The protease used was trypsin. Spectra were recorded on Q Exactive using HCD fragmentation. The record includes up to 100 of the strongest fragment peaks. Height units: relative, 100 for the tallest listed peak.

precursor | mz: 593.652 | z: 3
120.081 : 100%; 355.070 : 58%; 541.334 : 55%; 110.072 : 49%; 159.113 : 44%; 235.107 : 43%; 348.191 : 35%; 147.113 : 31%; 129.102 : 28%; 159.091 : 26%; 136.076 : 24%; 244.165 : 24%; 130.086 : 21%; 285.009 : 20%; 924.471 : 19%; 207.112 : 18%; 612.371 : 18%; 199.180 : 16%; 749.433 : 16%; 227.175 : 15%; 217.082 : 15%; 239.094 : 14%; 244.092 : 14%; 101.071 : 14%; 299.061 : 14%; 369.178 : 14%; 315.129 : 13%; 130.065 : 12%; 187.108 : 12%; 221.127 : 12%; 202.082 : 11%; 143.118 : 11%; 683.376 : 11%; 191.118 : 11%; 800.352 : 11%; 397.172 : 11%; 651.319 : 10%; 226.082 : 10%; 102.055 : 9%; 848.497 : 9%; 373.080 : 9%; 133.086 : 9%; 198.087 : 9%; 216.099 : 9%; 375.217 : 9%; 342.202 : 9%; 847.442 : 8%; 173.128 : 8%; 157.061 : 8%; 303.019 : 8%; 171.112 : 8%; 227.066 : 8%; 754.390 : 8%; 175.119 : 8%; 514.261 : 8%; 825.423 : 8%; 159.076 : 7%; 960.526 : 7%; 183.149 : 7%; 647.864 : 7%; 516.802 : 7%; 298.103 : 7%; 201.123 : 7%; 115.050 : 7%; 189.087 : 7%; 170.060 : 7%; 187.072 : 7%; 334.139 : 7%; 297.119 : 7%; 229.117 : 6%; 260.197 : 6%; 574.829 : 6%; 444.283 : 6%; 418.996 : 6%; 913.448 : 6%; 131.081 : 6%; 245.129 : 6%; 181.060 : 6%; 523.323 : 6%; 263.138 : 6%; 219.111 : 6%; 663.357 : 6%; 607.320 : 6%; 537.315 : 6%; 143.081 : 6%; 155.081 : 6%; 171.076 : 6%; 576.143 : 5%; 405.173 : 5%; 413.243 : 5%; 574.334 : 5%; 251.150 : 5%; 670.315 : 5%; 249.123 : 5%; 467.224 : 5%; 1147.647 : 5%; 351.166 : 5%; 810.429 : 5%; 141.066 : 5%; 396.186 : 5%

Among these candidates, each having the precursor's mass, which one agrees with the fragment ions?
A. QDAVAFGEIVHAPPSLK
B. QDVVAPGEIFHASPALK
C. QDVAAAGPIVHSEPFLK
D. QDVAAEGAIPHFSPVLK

Answer: A
Matched b and y ions: 14 for A, 3 for B, 5 for C and 5 for D.

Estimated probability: 99%
Annotation: 101.071 -> a1, 102.055 -> imm. E, 110.072 -> imm. H, 120.081 -> imm. F, 129.102 -> y1-H2O, 130.086 -> y1-NH3, 147.113 -> y1, 216.099 -> a2, 226.082 -> b2-H2O, 227.066 -> b2-NH3, 244.092 -> b2, 260.197 -> y2, 297.119 -> b3-H2O, 298.103 -> b3-NH3, 315.129 -> b3, 334.139 -> internal FGE, 342.202 -> internal EIV, 375.217 -> y7++, 396.186 -> b4-H2O, 397.172 -> b4-NH3, 444.283 -> y4, 467.224 -> b5-H2O, 523.323 -> y5-H2O, 541.334 -> y5, 574.334 -> y11++, 612.371 -> y6, 647.864 -> y12++, 683.376 -> y13++, 749.433 -> y7, 800.352 -> b8-H2O, 848.497 -> y8, 913.448 -> b9-H2O, 1147.647 -> y11